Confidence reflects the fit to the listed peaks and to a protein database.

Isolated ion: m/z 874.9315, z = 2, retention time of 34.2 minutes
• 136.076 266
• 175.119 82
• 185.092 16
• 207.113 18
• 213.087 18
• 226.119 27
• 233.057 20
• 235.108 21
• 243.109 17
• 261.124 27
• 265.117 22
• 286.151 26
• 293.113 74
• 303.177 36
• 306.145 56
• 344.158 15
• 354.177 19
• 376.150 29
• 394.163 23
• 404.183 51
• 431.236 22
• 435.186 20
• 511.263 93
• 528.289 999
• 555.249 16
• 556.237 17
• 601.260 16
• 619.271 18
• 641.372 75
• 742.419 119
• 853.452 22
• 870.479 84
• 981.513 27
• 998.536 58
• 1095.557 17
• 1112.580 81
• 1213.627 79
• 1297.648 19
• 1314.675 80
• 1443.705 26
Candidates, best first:
1) AAYETTNQQTIPQQR (0.99)
PTMs: none
Monoisotopic mass: 1747.8489 Da
Precursor mass error: -0.3 ppm
Share of listed intensity explained: 93%
Bonds covered: 12 of 14
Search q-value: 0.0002
Protein: Coiled-coil domain-containing protein 22 homolog (PTSG_03231, F2U4L3)
Species: Salpingoeca rosetta
Neutral mass: 1747.848 Da
Marked peaks:
• 136.076 266 (Imm-Y)
• 175.119 82 (y1)
• 185.092 16 (?)
• 207.113 18 (int AY-28)
• 213.087 18 (?)
• 226.119 27 (int PQ)
• 233.057 20 (?)
• 235.108 21 (int AY)
• 243.109 17 (int NQ)
• 261.124 27 (?)
• 265.117 22 (int YE-28)
• 286.151 26 (y2-17)
• 293.113 74 (int YE)
• 303.177 36 (y2)
• 306.145 56 (b3)
• 344.158 15 (int TNQ)
• 354.177 19 (int PQQ)
• 376.150 29 (int YET-18)
• 394.163 23 (int YET)
• 404.183 51 (?)
• 431.236 22 (y3)
• 435.186 20 (b4)
• 511.263 93 (y4-17)
• 528.289 999 (y4)
• 555.249 16 (?)
• 556.237 17 (?)
• 601.260 16 (?)
• 619.271 18 (b6-18)
• 641.372 75 (y5)
• 742.419 119 (y6)
• 853.452 22 (y7-17)
• 870.479 84 (y7)
• 981.513 27 (y8-17)
• 998.536 58 (y8)
• 1095.557 17 (y9-17)
• 1112.580 81 (y9)
• 1213.627 79 (y10)
• 1297.648 19 (y11-17)
• 1314.675 80 (y11)
• 1443.705 26 (y12)

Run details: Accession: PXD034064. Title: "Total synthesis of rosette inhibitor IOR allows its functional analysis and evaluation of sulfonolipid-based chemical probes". The proteins underwent trypsin digestion.